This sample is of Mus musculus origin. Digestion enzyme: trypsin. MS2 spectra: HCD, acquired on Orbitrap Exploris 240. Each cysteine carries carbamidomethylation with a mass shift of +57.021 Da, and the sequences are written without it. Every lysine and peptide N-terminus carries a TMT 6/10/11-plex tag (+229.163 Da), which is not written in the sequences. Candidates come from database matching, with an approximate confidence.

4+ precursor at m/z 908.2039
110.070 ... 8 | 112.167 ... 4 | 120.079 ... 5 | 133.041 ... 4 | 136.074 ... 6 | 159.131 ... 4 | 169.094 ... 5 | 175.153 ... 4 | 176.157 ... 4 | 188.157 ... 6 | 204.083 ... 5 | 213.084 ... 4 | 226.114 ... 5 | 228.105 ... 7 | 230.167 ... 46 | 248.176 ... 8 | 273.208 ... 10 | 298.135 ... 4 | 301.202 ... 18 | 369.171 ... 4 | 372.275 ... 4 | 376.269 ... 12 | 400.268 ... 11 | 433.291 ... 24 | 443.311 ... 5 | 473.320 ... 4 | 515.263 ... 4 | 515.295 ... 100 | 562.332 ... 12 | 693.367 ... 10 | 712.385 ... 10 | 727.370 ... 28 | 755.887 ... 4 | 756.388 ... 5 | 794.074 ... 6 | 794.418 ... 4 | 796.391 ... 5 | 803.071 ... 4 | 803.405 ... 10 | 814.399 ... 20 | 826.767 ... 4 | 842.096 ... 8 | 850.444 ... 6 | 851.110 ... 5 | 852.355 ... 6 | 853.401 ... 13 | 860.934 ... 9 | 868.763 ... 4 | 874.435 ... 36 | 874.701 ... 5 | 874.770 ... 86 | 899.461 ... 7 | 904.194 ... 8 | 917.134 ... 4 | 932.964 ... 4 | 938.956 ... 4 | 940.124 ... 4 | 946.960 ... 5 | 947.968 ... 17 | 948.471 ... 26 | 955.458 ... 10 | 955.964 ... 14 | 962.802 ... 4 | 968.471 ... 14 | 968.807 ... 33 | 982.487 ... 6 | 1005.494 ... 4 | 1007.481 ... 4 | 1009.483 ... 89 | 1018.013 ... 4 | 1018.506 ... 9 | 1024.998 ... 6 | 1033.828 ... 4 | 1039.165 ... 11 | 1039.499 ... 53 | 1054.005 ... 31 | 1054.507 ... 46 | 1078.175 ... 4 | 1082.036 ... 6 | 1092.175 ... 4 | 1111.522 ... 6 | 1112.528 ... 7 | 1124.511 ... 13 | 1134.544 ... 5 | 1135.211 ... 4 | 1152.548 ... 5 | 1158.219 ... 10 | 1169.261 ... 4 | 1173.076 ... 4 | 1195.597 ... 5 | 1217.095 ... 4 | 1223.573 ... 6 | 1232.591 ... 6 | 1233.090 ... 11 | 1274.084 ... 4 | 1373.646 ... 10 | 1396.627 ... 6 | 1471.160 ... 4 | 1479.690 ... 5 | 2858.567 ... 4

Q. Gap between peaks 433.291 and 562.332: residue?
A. The gap equals 129.041 and corresponds to glutamate (E), which has a residue mass of 129.043.

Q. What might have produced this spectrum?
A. AVDPDSPAEASGLRAQDRIVEVN(+0.98)GVCMEGK - 0.98

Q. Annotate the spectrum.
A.
515.30 → b(3)
1009.48 → y(7)
874.77 → b(23)^3 isotope
230.17 → intact tag
874.44 → b(23)^3
968.81 → y(25)^3 isotope
727.37 → b(5)
433.29 → y(2)
814.40 → b(6)
301.20 → b(1)
968.47 → y(25)^3
955.96 → b(17)^2 isotope
1124.51 → y(8)
853.40 → y(5)
562.33 → y(3)
376.27 → y(1)
400.27 → b(2)
1039.17 → y(27)^3
693.37 → y(4)
273.21 → a(1)
803.41 → b(21)^3 isotope
955.46 → b(17)^2
860.93 → y(13)^2
1112.53 → b(9) isotope
982.49 → b(8)
1111.52 → b(9)
1025.00 → b(18)-NH3^2
1223.57 → y(9)
169.09 → int. PA
796.39 → b(6)-H2O
1195.60 → b(21)-NH3^2
372.28 → a(2)
133.04 → immonium C(cam)
213.08 → int. DP
369.17 → int. PAEA
803.07 → b(21)^3
298.14 → int. PAE